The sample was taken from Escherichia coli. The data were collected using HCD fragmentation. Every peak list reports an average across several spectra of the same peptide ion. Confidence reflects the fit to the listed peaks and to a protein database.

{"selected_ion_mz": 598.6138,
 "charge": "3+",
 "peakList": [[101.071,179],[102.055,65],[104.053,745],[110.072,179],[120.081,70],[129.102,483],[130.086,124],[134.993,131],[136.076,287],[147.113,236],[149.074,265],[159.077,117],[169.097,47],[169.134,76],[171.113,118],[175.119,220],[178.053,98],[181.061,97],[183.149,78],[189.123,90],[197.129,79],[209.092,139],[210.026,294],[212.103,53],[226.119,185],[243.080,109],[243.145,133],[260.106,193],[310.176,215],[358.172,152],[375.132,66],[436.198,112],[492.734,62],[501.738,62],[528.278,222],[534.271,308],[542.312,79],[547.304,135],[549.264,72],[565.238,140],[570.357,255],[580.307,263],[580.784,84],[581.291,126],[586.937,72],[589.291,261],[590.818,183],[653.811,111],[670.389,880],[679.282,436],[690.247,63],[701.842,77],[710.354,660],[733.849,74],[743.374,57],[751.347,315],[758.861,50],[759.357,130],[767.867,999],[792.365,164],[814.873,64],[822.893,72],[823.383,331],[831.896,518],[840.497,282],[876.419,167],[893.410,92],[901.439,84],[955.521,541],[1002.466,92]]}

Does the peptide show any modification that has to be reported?
Yes, this peptide carries carbamidomethylation on C12.

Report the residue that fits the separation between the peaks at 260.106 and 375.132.
The observed gap, 115.026, agrees with the residue mass of aspartate (D), 115.027.

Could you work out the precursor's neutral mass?
1792.820 Da, which is the difference m/z − 1.00728 multiplied by 3.

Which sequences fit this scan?
MQDIRQETLNEC[+57.0215]TR (near certain, 99%)

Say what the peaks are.
175.119 = y1; 436.198 = y3; 565.238 = y4; 679.282 = y5; 792.365 = y6; 893.410 = y7; 653.811 = y10^2; 710.354 = y11^2; 767.867 = y12^2; 831.896 = y13^2; 260.106 = b2; 375.132 = b3; 1002.466 = b8; 501.738 = b8^2; 701.842 = y11-17^2; 758.861 = y12-18^2; 759.357 = y12-17^2; 822.893 = y13-18^2; 823.383 = y13-17^2; 243.080 = b2-17; 492.734 = b8-18^2; 101.071 = Q immonium; 102.055 = E immonium; 104.053 = M immonium

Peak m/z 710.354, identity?
m/z 710.354 corresponds to y11^2, i.e. the last 11 residues (IRQETLNECTR), charge 2+.

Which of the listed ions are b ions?
b2, b3 and b8.